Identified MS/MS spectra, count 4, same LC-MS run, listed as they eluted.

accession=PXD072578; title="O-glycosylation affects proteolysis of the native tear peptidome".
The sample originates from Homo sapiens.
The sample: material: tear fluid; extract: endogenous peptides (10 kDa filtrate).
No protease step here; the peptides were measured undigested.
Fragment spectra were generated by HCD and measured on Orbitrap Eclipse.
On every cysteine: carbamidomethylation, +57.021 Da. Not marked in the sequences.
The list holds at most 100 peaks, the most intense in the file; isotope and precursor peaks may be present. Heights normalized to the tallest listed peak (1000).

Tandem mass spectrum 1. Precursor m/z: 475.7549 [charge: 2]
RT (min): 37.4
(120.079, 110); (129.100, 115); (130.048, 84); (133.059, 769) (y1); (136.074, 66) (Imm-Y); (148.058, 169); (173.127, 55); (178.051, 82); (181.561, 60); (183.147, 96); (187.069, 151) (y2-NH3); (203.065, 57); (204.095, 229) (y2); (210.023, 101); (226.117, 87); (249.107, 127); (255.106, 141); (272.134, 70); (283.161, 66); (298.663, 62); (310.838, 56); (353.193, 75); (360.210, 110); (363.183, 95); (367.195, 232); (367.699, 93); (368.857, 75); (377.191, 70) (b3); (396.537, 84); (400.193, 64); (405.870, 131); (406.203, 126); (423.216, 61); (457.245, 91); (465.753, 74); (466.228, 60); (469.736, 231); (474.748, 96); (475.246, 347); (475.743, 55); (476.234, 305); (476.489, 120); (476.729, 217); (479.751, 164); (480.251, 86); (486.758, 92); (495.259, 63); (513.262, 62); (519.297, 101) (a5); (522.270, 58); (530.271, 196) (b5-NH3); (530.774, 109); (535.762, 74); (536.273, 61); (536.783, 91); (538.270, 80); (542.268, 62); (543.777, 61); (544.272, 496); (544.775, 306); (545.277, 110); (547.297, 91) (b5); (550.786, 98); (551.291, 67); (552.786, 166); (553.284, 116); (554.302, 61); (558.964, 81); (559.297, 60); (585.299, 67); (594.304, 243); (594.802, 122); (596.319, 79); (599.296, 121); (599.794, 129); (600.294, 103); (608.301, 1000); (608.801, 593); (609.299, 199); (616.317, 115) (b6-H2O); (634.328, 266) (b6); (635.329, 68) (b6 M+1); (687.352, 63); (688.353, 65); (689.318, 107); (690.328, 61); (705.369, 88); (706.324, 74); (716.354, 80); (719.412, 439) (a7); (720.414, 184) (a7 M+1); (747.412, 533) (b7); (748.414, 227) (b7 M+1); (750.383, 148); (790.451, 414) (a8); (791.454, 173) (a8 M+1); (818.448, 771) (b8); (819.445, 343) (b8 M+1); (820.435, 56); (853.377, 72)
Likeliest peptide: GYRGISLAN
Match probability: 0.85
Other possibilities: n/a

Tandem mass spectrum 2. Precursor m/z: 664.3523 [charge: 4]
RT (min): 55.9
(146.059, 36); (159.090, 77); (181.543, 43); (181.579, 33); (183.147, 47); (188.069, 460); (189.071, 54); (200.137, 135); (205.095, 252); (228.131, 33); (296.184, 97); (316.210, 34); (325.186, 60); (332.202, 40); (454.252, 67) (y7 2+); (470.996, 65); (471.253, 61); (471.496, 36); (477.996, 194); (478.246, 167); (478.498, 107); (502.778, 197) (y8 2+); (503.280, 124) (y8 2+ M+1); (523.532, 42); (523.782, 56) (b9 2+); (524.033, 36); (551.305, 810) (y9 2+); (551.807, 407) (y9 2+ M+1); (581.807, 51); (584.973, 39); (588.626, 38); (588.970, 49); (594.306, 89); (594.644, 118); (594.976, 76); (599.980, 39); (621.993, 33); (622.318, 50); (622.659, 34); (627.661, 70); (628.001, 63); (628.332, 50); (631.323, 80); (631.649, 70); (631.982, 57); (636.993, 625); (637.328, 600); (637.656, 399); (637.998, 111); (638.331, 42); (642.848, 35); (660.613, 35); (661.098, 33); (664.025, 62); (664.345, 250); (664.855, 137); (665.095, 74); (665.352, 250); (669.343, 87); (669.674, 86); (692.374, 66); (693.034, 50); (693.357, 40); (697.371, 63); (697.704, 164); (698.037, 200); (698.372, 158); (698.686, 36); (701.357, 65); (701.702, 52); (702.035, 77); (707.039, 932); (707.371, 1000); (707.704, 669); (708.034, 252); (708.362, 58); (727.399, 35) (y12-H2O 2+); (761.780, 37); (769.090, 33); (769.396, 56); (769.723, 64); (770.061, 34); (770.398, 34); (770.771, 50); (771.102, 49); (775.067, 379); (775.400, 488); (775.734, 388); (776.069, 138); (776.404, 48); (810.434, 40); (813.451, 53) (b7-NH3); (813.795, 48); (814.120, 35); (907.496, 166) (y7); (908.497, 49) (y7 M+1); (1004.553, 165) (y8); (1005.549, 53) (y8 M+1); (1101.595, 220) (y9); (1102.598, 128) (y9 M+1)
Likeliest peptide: FPKELSKSEHLQEPPQRISFKE
Match probability: 0.90
Other possibilities: n/a

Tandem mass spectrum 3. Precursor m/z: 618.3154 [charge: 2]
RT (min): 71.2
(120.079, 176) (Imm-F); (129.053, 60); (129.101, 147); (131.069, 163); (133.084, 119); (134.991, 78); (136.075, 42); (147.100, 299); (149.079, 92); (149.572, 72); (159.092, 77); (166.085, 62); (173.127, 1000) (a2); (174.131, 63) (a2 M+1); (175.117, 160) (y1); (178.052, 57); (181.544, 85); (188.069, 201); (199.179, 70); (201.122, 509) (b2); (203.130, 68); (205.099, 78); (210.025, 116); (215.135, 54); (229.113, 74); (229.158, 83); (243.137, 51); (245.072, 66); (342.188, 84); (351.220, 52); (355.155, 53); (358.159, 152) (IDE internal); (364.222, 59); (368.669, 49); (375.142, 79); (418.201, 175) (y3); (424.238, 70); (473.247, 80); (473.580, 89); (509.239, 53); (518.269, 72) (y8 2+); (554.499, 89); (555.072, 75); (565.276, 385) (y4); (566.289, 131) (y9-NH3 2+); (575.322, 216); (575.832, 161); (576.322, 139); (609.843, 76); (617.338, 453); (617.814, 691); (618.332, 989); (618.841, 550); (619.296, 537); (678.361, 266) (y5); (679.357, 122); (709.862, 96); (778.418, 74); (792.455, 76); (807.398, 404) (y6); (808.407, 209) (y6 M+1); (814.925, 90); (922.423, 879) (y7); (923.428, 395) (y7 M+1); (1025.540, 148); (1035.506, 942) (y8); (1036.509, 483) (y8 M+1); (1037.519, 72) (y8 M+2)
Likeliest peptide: SIIDELFQDR
Match probability: 0.99
Other possibilities: n/a

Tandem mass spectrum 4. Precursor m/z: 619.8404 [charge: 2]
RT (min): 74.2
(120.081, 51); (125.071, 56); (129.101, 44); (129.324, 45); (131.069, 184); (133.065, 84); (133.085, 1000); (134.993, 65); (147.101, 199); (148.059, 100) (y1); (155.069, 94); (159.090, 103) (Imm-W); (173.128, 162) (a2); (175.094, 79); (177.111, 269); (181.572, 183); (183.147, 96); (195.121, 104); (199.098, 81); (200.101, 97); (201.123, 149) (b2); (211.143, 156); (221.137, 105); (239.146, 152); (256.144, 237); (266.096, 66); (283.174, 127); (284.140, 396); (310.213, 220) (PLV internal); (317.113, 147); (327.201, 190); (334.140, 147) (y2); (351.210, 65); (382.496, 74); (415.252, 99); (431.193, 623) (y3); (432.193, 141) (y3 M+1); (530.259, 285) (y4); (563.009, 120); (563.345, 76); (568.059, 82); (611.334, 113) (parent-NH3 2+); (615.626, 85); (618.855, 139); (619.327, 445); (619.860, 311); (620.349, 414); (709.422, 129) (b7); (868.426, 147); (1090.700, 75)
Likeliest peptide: SLAQPLVVPWE
Match probability: 0.95
Other possibilities: n/a